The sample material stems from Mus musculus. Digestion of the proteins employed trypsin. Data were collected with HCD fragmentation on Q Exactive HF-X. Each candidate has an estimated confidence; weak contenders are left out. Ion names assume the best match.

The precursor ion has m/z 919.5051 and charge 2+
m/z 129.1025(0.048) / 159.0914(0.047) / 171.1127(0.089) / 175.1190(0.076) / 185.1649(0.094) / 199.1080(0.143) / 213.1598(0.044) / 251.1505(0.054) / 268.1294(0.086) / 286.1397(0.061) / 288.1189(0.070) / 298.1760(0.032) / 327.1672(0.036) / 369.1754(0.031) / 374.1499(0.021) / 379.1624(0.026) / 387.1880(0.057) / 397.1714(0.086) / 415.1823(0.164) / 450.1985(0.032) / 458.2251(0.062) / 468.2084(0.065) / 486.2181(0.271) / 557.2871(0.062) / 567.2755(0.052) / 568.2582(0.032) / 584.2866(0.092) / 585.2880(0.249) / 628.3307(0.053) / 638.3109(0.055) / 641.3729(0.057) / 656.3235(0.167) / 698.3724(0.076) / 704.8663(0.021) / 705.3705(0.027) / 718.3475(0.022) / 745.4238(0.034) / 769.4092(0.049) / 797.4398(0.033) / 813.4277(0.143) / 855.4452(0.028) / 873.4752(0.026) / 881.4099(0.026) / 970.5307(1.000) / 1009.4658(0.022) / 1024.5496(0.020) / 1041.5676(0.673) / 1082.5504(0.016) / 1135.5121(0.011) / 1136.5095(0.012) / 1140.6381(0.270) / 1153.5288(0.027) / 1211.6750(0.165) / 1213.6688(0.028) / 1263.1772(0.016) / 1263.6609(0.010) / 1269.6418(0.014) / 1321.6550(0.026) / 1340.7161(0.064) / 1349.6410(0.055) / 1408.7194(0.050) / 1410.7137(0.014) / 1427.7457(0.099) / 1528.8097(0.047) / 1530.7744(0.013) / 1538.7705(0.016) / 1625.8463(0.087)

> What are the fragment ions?
175.1190 y1 +R, 745.4238 y6, 873.4752 y7 +Q, 970.5307 y8 +P, 1041.5676 y9 +A, 1140.6381 y10 +V, 1211.6750 y11 +A, 1340.7161 y12 +E, 1427.7457 y13 +S, 1625.8463 y15 +PT, 813.4277 y15^2, 213.1598 b2 +LV, 698.3724 b7, 797.4398 b8 +V, 1024.5496 y9-NH3, 1410.7137 y13-NH3, 705.3705 y13-H2O^2, 185.1649 a2, 171.1127 AV internal, 199.1080 PT internal, 268.1294 PTS-H2O internal, 286.1397 PTS internal, 288.1189 SEA internal, 298.1760 VPT internal, 387.1880 SEAV internal, 415.1823 PTSE internal, 458.2251 SQEL internal, 486.2181 PTSEA internal, 585.2880 PTSEAV internal

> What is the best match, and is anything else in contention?
#1 LVPTSEAVAPQSQELLR (0.99)
Probable co-eluting peptide: LHMAQHYQSGPVPGTAINGTLPLSHM, charge 3, m/z 919.79; its peaks: 251.1505 b2, 374.1499 y3, 584.2866 y5, 718.3475 b6, 881.4099 b7, 1009.4658 b8, 1349.6410 b12, 1408.7194 y14